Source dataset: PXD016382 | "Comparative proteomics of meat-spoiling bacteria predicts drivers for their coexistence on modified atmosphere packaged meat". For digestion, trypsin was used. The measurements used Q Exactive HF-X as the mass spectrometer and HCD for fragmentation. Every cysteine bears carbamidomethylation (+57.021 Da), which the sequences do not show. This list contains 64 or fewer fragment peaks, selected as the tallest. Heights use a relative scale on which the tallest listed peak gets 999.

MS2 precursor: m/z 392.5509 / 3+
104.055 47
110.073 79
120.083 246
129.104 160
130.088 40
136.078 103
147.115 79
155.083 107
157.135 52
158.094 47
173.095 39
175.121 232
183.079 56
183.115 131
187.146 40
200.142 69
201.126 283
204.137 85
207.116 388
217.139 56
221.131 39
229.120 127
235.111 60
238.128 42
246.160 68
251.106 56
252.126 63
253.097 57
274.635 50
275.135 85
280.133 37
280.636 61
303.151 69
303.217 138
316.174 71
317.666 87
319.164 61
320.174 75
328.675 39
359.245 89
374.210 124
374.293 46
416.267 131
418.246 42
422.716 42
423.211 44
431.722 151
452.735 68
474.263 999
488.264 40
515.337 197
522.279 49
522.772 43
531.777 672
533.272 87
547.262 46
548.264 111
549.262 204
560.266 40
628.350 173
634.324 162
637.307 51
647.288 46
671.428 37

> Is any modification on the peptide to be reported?
Reportable modification: yes; deamidation on N6.

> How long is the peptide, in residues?
It contains 10 residues.

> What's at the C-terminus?
Arginine [R].

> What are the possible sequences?
LDYRPN(deam)AVAR (prob. 0.98)

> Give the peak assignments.
m/z 136.078: immonium Y
m/z 158.094: y1-NH3
m/z 175.121: y1
m/z 201.126: a2
m/z 229.120: b2
m/z 246.160: y2
m/z 416.267: y4
m/z 474.263: y8^2
m/z 522.772: y9-H2O^2
m/z 531.777: y9^2
m/z 628.350: y6

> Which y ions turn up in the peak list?
y1, y2, y4, y6, y8 and y9.